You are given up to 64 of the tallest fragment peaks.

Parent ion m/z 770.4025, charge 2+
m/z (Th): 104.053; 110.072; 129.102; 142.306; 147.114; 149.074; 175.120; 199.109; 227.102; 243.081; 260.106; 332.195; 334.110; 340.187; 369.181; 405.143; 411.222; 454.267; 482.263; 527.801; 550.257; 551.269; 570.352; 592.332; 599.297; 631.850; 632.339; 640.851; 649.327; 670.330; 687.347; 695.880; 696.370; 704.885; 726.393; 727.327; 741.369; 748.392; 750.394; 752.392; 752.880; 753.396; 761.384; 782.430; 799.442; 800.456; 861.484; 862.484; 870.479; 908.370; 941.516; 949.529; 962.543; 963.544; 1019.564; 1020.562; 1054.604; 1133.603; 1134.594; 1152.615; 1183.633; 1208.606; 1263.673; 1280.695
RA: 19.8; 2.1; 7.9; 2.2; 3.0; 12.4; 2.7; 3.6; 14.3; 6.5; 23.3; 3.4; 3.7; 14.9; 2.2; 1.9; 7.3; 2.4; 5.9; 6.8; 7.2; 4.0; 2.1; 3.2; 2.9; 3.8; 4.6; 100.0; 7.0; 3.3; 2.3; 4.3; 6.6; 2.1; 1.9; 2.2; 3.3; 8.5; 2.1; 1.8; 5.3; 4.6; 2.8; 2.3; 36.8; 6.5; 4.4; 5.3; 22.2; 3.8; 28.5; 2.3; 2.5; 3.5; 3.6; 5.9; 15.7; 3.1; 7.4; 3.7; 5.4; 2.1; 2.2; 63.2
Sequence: MQPELAAPVRDGQK
Match confidence: very high
Molecular formula: C65H110N20O21S; Error: +1.9 ppm; Bonds covered: 9 of 13; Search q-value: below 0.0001; Taxon: Akkermansia muciniphila; Observed mass: 1538.790 Da
Peak labels:
* 104.053 = imm M
* 129.102 = y1-H2O
* 147.114 = y1
* 199.109 = PE-CO internal
* 227.102 = PE internal
* 243.081 = b2-NH3
* 260.106 = b2
* 332.195 = y3
* 340.187 = PEL internal
* 411.222 = PELA internal
* 482.263 = PELAA internal
* 527.801 = y10(2+)
* 592.332 = y11(2+)
* 599.297 = b5
* 631.850 = y12-H2O(2+)
* 632.339 = y12-NH3(2+)
* 640.851 = y12(2+)
* 670.330 = b6
* 695.880 = y13-H2O(2+)
* 696.370 = y13-NH3(2+)
* 704.885 = y13(2+)
* 741.369 = b7
* 761.384 = precursor-H2O(2+)
* 782.430 = y7-NH3
* 799.442 = y7
* 870.479 = y8
* 941.516 = y9
* 1054.604 = y10
* 1183.633 = y11
* 1208.606 = b11
* 1263.673 = y12-NH3
* 1280.695 = y12

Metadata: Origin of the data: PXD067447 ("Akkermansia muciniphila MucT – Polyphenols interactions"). Sample source (organism): Akkermansia muciniphila ATCC BAA-835. Sample details: strain: MucT (ATCC BAA-835); material: cells; medium: basal medium; treatment: vehicle control; time: 12 h. The digesting enzyme was trypsin. MS/MS on Orbitrap Exploris 480, fragmentation by HCD.